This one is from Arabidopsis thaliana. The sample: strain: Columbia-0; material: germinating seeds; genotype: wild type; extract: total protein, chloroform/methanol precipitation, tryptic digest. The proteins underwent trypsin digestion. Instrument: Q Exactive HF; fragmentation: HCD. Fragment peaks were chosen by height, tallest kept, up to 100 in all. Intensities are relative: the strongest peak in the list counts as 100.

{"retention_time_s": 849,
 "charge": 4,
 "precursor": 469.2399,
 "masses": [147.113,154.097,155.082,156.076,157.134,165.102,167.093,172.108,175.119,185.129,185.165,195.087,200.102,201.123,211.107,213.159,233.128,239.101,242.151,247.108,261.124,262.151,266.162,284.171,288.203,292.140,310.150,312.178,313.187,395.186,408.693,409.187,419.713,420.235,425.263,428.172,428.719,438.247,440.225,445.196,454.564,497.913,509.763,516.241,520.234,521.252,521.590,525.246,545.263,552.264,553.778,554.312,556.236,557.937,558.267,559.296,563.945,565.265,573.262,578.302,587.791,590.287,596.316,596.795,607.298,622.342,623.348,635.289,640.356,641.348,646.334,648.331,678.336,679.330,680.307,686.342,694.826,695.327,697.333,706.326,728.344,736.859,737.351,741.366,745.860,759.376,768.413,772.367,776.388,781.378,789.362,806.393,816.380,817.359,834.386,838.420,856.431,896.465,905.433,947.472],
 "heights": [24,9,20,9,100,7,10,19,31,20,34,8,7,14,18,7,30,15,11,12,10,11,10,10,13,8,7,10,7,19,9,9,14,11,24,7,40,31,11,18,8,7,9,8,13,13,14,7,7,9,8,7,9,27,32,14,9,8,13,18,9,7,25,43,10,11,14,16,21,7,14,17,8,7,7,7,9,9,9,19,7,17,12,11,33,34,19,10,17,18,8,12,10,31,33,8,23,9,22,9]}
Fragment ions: {"y1": 147.113, "y2": 284.171, "y4": 438.247, "y6": 596.316, "y7": 759.376, "y8": 856.431, "y8^2": 428.719, "y12^2": 697.333, "y13^2": 745.860, "y14^2": 781.378, "y14^3": 521.252, "y15^3": 563.945, "b2": 185.129, "b3": 313.187, "y2-H2O": 266.162, "y4-H2O": 420.235, "y7-H2O": 741.366, "y8-H2O": 838.420, "y8-H2O^2": 419.713, "y13-H2O^2": 736.859, "y13-NH3^2": 737.351, "y14-H2O^2": 772.367, "a2": 157.134, "PGH internal": 292.140, "APDR internal": 440.225, "PDREH internal": 635.289, "y14^3 iso1": 521.590}
Best match: ALQAPDREHPYGTPGHK - confident, 99%
Modifications: none
Formula: C82H124N26O25
Theoretical neutral mass: 1872.9231 Da
Error: +3.9 ppm
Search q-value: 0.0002
Precursor neutral mass: 1872.930 Da
Order not fixed by the main ion series: A1-L2, D6-H9, G12-T13, P14-G15